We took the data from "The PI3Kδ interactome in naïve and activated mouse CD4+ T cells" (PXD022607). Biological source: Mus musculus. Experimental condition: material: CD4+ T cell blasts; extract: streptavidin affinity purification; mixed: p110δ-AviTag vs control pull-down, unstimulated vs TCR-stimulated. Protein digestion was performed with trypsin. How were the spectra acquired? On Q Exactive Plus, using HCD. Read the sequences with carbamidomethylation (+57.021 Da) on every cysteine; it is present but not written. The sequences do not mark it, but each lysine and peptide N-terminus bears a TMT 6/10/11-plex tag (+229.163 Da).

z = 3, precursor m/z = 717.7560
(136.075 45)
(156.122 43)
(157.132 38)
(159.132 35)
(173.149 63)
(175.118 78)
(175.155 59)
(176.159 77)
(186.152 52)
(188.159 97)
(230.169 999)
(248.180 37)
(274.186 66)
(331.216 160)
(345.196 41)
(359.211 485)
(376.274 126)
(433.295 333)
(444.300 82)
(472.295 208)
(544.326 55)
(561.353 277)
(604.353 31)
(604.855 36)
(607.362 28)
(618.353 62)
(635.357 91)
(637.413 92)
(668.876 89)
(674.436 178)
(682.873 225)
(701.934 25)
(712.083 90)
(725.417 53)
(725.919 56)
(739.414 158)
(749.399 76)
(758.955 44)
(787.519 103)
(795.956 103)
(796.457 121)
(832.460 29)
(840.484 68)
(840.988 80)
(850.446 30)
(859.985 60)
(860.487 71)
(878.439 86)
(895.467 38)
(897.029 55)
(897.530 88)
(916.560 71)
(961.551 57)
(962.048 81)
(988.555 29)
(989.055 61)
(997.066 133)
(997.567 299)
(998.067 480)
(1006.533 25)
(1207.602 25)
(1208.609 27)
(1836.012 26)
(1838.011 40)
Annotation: 376.274 y1, 433.295 y2, 561.353 y3, 674.436 y4, 787.519 y5, 916.560 y6, 637.413 y7 2+, 701.934 y8 2+, 758.955 y9 2+, 840.484 y10 2+, 897.029 y11 2+, 359.211 b1, 472.295 b2, 635.357 b3, 749.399 b4, 878.439 b5, 618.353 b6 2+, 682.873 b7 2+, 739.414 b8 2+, 795.956 b9 2+, 859.985 b10 2+, 544.326 y3-NH3, 331.216 a1, 444.300 a2, 607.362 a3, 850.446 a5, 712.083 precursor-NH3 3+, 136.075 immonium Y, 230.169 whole tag, 796.457 b9 2+ iso1, 840.988 y10 2+ iso1, 860.487 b10 2+ iso1, 897.530 y11 2+ iso1
Proposed peptide: EIYNEKELLQGK
How sure: firm, 99%
Also possible: none found
PTMs: only the fixed ones; Elemental formula: C89[13C]12H166N19[15N]3O28; Monoisotopic mass: 2150.2556 Da; Precursor error: -4.4 ppm; Intensity explained: 67%; Source protein: Eukaryotic translation initiation factor 3 subunit E (Eif3e, P60229); Neutral mass: 2150.246 Da; Residues the ladder does not order: none